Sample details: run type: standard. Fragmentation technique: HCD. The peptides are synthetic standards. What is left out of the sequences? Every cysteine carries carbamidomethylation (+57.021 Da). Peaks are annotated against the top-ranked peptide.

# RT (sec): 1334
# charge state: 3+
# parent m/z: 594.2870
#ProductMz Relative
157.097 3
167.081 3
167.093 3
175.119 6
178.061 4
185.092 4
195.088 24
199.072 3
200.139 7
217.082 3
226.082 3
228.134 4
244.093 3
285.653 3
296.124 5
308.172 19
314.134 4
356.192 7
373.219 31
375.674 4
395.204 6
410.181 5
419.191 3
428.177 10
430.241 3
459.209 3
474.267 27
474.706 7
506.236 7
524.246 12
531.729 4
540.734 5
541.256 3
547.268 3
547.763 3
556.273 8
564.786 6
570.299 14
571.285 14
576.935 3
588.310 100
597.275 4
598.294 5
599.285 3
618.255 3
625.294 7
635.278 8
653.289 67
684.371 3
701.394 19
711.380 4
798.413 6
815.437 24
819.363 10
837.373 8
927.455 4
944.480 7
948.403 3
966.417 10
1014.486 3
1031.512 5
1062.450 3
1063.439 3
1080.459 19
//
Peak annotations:
175.119	y1 +R
373.219	y3 +PT
474.267	y4 +T
588.310	y5 +N
701.394	y6 +I
815.437	y7 +N
944.480	y8 +E
1031.512	y9 +S
564.786	y10++ +P
195.088	b2 +GH
308.172	b3 +L
395.204	b4 +S
524.246	b5 +E
653.289	b6 +E
375.674	b7++ +P
837.373	b8 +S
419.191	b8++
966.417	b9 +E
1080.459	b10 +N
540.734	b10++
597.275	b11++ +I
356.192	y3-NH3
570.299	y5-H2O
571.285	y5-NH3
285.653	y5-H2O++
684.371	y6-NH3
798.413	y7-NH3
927.455	y8-NH3
1014.486	y9-NH3
556.273	y10-NH3++
506.236	b5-H2O
635.278	b6-H2O
819.363	b8-H2O
410.181	b8-H2O++
948.403	b9-H2O
474.706	b9-H2O++
1062.450	b10-H2O
1063.439	b10-NH3
531.729	b10-H2O++
167.093	a2
625.294	a6
157.097	int PS-CO
167.081	int PS-H2O
185.092	int PS
199.072	int SE-H2O
200.139	int NI-CO
217.082	int SE
226.082	int EN-H2O
228.134	int NI
244.093	int EN
296.124	int EPS-H2O
314.134	int EPS
428.177	int PSEN
459.209	int LSEE
ID: GHLSEEPSENINTPTR [99%]
Molecular formula: C73H117N23O29; Theoretical neutral mass: 1779.8388 Da; Backbone bonds with an ion: 13 of 15; Precursor neutral mass: 1779.839 Da